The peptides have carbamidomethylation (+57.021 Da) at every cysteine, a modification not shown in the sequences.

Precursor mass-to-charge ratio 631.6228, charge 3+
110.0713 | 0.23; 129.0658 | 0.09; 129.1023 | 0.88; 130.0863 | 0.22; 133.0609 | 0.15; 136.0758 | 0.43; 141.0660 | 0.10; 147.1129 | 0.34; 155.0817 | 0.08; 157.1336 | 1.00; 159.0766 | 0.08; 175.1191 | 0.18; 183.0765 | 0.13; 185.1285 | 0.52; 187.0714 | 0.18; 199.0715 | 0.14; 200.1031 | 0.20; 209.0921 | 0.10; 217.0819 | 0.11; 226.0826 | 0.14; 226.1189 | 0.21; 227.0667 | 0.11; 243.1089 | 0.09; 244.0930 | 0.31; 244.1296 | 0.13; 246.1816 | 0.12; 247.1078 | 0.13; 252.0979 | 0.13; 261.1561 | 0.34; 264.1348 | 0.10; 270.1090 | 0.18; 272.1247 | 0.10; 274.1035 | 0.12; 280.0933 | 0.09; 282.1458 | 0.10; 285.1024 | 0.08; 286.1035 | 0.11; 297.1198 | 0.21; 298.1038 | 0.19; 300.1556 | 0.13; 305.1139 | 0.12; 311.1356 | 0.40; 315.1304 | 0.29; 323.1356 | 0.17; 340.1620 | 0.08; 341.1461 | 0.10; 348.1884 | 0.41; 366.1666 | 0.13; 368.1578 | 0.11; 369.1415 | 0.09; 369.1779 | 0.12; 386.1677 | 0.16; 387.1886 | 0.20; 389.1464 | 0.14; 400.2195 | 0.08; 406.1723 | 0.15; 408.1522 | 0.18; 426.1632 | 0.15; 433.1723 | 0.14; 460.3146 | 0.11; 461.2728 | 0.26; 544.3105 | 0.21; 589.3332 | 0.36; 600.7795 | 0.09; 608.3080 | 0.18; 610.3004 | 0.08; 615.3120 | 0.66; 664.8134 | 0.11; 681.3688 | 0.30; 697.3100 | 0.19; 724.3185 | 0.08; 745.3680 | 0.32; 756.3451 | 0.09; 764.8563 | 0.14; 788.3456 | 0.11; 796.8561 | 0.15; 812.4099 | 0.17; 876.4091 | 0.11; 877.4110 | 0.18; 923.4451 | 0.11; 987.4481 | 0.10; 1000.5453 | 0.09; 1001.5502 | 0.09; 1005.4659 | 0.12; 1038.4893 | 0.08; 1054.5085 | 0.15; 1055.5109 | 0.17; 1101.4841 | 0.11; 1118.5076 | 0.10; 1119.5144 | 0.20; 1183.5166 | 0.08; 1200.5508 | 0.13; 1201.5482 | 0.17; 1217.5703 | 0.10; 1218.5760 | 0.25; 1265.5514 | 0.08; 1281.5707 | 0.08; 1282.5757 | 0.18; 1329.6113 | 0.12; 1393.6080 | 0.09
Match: unidentified
Observed mass: 1891.847 Da

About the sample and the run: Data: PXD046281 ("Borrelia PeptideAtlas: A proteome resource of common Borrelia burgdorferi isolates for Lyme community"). Taxon: Borreliella burgdorferi. Conditions of this sample: run type: fraction series; strain: B31-5A4; extract: total proteome, high pH reversed-phase fractionation; fraction: fraction 4.